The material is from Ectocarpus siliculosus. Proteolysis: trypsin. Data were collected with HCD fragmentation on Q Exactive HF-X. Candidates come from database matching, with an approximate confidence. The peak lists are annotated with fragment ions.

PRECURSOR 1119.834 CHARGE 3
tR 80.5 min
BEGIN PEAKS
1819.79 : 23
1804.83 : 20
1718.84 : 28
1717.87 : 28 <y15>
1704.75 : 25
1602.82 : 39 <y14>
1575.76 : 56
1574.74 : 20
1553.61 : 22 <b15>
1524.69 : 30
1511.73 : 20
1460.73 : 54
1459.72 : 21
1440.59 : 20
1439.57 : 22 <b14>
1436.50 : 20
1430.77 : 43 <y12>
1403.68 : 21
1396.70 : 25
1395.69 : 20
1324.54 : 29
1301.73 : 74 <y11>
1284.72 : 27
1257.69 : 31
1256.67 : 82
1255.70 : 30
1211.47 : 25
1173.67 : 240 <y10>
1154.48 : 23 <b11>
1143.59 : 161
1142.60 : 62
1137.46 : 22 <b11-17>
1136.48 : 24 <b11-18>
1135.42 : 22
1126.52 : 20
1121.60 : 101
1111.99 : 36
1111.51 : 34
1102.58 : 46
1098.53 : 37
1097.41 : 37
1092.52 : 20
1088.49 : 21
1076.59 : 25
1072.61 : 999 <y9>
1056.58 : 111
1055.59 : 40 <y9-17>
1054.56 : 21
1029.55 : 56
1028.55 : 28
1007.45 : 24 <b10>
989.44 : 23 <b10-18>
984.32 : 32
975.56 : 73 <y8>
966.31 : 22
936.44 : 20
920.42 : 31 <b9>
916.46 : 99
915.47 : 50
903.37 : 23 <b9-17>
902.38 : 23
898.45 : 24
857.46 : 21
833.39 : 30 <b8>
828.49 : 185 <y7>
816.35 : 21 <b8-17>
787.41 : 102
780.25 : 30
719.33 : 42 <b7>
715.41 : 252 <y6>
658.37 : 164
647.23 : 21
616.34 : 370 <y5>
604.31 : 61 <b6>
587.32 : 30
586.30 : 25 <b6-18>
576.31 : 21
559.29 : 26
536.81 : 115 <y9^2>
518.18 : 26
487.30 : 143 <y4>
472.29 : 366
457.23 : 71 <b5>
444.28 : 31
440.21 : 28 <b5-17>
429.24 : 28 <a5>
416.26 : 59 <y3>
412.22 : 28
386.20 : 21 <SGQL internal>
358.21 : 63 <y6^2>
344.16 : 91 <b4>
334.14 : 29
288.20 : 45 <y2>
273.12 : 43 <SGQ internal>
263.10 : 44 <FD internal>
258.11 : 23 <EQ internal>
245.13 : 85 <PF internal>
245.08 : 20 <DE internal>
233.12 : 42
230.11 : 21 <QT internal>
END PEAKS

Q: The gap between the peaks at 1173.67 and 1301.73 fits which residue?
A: The match is glutamine (Q): gap 128.06, residue mass 128.06.

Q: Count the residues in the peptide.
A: Residues: 31.

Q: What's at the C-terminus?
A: Arginine, i.e. R.

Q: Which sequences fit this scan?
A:
1. ASGQLFDNSSM(+15.99)GNNNSDGDEQTPFLVEAQLR	99%